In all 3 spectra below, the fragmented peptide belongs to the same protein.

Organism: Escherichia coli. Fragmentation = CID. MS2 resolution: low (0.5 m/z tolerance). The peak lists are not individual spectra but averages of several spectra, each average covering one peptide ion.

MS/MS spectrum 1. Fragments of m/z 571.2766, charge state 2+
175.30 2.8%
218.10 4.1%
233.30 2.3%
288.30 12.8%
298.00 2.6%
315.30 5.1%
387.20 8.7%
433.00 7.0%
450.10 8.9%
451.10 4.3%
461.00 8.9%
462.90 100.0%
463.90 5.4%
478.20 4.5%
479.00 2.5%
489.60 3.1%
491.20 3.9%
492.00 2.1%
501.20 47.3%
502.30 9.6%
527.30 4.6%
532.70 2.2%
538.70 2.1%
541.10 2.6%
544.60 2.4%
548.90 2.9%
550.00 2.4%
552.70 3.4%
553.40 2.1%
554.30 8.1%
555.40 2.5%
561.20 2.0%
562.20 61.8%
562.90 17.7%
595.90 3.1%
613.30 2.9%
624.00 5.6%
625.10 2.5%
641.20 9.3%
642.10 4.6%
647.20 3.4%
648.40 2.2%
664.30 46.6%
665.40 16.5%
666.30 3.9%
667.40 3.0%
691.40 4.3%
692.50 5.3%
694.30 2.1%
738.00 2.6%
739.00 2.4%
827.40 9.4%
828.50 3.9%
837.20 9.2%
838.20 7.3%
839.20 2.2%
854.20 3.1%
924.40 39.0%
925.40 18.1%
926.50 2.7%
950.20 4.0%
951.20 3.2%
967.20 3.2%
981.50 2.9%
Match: C(cam)GPYYNVLR
Assignment confidence: 0.99
Fragment annotation: b2+ = 218.10; y2+ = 288.30; y3+ = 387.20; a4+ = 450.10; y7++ = 462.90; b4+ = 478.20; y8++ = 491.20; y4+ = 501.20; y4+ isotope = 502.30; precursor-H2O++ = 562.20; b5+ = 641.20; b5+ isotope = 642.10; y5+ = 664.30; y5+ isotope = 665.40; y6+ = 827.40; y6+ isotope = 828.50; b7-NH3+ = 837.20; y7+ = 924.40; y7+ isotope = 925.40; y8+ = 981.50

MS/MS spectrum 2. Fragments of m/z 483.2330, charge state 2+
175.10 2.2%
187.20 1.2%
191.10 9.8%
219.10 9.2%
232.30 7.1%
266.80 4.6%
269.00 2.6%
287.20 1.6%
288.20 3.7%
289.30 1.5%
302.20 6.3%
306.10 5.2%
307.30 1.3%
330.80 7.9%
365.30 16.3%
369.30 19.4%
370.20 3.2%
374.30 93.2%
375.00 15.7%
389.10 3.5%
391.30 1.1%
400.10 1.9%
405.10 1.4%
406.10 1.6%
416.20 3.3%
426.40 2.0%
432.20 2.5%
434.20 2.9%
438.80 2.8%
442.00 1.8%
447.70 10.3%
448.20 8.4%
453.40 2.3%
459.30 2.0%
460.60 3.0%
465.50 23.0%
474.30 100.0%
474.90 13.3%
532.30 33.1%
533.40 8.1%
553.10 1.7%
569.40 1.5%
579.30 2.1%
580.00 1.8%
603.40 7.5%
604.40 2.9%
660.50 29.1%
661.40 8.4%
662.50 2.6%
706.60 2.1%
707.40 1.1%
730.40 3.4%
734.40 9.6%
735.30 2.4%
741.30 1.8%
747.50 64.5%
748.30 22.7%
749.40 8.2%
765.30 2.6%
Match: AFSGAYHGR
Assignment confidence: 0.99
Fragment annotation: y1+ = 175.10; a2+ = 191.10; b2+ = 219.10; y2+ = 232.30; y4++ = 266.80; b3-H2O+ = 288.20; y5++ = 302.20; b3+ = 306.10; y6++ = 330.80; y7-H2O++ = 365.30; y3+ = 369.30; y3+ isotope = 370.20; y7++ = 374.30; b5-H2O+ = 416.20; b5+ = 434.20; y8++ = 447.70; precursor-H2O++ = 474.30; y4+ = 532.30; y4+ isotope = 533.40; b6-H2O+ = 579.30; y5+ = 603.40; y5+ isotope = 604.40; y6+ = 660.50; y6+ isotope = 661.40; y7-NH3+ = 730.40; b7+ = 734.40; b7+ isotope = 735.30; y7+ = 747.50

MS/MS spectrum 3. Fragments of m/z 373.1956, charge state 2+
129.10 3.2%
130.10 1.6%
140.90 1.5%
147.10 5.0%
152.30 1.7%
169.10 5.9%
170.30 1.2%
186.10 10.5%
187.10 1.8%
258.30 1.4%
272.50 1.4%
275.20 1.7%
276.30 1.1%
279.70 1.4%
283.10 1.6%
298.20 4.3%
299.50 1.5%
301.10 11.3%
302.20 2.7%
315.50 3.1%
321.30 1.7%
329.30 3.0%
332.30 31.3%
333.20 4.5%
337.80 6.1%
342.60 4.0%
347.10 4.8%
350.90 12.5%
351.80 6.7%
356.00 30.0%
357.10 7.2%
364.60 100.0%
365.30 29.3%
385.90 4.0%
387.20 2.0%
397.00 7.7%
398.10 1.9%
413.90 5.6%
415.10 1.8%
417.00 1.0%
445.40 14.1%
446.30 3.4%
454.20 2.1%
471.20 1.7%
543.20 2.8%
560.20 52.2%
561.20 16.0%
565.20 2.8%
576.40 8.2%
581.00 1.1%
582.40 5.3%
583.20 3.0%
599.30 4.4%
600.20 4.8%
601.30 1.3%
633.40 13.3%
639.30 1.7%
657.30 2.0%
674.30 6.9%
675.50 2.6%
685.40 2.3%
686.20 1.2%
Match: ANDLGQK
Assignment confidence: 0.99
Fragment annotation: y1-H2O+ = 129.10; y1+ = 147.10; b2-NH3+ = 169.10; b2+ = 186.10; b3+ = 301.10; y3+ = 332.30; y6++ = 337.80; precursor-H2O++ = 364.60; y4+ = 445.40; y4+ isotope = 446.30; b5-NH3+ = 454.20; y5-NH3+ = 543.20; y5+ = 560.20; y5+ isotope = 561.20; b6+ = 599.30; y6+ = 674.30

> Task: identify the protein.
4-aminobutyrate aminotransferase GabT (gabT, P22256).

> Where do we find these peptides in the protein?
AFSGAYHGR (133-141), ANDLGQK (324-330), CGPYYNVLR (390-398).

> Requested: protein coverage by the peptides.
Out of 426 residues, 25; that is 6%.